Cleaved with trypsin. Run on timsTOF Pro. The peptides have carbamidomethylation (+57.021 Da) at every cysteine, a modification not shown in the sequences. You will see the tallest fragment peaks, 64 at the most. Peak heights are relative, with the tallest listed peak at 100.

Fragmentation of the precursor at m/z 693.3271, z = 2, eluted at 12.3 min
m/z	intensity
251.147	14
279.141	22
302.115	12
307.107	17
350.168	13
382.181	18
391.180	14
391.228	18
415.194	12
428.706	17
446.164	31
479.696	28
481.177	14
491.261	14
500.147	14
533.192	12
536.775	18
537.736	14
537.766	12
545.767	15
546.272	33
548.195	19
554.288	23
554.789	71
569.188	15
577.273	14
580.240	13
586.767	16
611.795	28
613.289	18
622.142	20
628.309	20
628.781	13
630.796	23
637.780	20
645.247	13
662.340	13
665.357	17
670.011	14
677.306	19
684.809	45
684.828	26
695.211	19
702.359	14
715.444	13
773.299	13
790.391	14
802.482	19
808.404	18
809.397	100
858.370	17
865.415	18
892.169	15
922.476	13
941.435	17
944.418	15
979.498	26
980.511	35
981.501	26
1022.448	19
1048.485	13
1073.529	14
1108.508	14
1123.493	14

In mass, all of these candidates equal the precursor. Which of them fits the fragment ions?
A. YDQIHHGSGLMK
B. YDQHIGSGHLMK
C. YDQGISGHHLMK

Answer: C
Tally of matched b and y ions: 4 for A, 5 for B and 9 for C.

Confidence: almost certain
Explained peaks:
y(3)	391.23
b(4)-H2O	446.16
b(10)-H2O^2+	545.77
y(10)^2+	554.29
b(5)	577.27
y(11)^2+	611.80
y(5)	665.36
parent-NH3^2+	684.83
y(7)	809.40
b(8)	858.37
y(8)	922.48
y(9)	979.50
b(10)	1108.51